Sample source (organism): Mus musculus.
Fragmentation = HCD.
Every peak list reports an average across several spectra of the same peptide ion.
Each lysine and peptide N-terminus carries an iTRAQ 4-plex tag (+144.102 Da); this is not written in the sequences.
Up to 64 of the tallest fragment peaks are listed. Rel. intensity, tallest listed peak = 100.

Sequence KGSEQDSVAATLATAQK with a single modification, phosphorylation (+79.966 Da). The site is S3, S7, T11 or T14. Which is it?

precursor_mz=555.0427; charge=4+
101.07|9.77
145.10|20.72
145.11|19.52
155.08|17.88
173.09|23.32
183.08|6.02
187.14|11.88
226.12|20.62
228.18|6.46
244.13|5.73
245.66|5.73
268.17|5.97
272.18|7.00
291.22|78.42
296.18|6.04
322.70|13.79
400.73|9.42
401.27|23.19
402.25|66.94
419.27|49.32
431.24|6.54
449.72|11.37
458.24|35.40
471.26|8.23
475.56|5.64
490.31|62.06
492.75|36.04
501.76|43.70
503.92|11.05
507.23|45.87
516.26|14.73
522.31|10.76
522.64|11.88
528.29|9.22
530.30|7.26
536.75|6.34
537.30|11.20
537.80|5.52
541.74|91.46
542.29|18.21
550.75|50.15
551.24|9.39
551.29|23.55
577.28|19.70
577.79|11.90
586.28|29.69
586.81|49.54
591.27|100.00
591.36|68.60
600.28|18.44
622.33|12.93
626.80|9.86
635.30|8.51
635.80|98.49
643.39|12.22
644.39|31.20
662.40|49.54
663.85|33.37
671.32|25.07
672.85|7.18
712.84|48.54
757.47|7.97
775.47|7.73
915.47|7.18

Site: S3. Peptide: KGS(ph)EQDSVAATLATAQK. A fit to b5++ at 449.72 and b6++ at 507.23 is obtained with S3 and not with S7. A fit to b6++ at 507.23, b7++ at 550.75 and b9++ at 635.80 is obtained with S3 and not with T11. The fragment evidence, b7++ at 550.75, y4+ at 591.36 and b9++ at 635.80, agrees with S3 but not with T14.

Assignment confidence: 99%
Fragment assignments:
  101.07 immonium Q
  145.10 int AT-CO
  145.11 intact tag
  155.08 int AT-H2O
  173.09 int AT
  226.12 int AAT-H2O
  244.13 int AAT
  245.66 y3++
  272.18 b3-H3PO4++
  291.22 y1+
  296.18 y4++
  322.70 y5-H2O++
  400.73 b5-H3PO4++
  401.27 y2-H2O+
  402.25 y2-NH3+
  419.27 y2+
  449.72 b5++
  458.24 b6-H3PO4++
  490.31 y3+
  501.76 b7-H3PO4++
  507.23 b6++
  541.74 b7-H2O++
  550.75 b7++
  551.24 b7++ iso1
  551.29 b8-H3PO4++
  586.81 b9-H3PO4++
  591.27 b8-H2O++
  591.36 y4+
  600.28 b8++
  622.33 b10-H3PO4++
  626.80 b9-H2O++
  635.80 b9++
  644.39 y5-H2O+
  662.40 y5+
  671.32 b10++
  672.85 b11-H3PO4++
  712.84 b11-H2O++
  757.47 y6-H2O+
  775.47 y6+
  915.47 b6-H3PO4+